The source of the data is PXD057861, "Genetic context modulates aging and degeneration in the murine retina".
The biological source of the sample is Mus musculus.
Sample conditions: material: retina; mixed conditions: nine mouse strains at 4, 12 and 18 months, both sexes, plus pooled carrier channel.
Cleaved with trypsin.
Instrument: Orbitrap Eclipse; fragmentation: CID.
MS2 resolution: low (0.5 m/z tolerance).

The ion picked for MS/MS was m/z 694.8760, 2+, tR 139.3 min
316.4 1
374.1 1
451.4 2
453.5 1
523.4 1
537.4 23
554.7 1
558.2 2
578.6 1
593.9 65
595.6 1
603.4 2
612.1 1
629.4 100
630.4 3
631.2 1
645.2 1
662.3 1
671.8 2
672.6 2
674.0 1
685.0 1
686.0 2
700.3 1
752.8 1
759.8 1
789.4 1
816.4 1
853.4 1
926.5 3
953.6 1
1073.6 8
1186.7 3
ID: (tmtpro)-TMYPEFLAL
Conf.: probable
PTMs: a TMTpro tag on the N-terminus; Theoretical neutral mass: 1387.7382 Da; Mass error: -0.6 ppm; Matched intensity: 15%; Protein match: Isoform 2 of C-terminal-binding protein 2 (Ctbp2, P56546-2); Protein positions: 282-290; Neutral mass: 1387.737 Da
Annotated peaks: b_2 = 537.4, b_5 = 926.5, b_6 = 1073.6, b_7 = 1186.7